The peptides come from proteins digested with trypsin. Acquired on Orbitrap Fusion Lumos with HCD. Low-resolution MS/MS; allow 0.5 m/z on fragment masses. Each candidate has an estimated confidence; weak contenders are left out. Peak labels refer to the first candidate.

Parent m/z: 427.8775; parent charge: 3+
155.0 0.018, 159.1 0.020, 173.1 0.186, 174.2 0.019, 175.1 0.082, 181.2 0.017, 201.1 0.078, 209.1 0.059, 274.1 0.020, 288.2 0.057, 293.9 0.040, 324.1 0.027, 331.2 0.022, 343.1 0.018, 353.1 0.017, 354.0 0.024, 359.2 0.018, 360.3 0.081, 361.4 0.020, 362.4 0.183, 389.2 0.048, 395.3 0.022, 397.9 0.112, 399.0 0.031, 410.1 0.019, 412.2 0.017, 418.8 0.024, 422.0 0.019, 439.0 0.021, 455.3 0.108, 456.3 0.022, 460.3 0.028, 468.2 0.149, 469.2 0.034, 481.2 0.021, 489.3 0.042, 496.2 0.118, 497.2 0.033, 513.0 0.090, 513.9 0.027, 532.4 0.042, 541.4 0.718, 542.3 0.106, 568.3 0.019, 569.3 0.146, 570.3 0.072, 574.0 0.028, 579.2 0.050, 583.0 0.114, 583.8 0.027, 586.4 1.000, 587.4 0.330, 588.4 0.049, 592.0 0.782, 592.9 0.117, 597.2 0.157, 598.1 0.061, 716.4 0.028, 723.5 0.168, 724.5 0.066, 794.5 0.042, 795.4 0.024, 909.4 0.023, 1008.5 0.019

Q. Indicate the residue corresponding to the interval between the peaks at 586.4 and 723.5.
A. Spacing 137.1 -> histidine (H), residue mass 137.1.

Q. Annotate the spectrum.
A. 586.4: y5, 592.0: y11²⁺, 541.4: y10²⁺, 587.4: y5 iso1, 173.1: a2, 362.4: y6²⁺, 723.5: y6, 569.3: y5-NH3, 583.0: y11-H2O²⁺, 397.9: y7²⁺, 455.3: y8²⁺, 513.0: y9²⁺, 175.1: y1, 360.3: y3, 201.1: b2, 570.3: y5-NH3 iso1, 724.5: y6 iso1, 489.3: y4, 794.5: y7, 293.9: y5²⁺, 460.3: a5, 795.4: y7 iso1, 909.4: y8, 481.2: b10-H2O²⁺, 361.4: y3 iso1

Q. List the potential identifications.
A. VTGDDAHPEGKR
Match confidence: almost certain

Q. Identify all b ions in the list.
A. b2.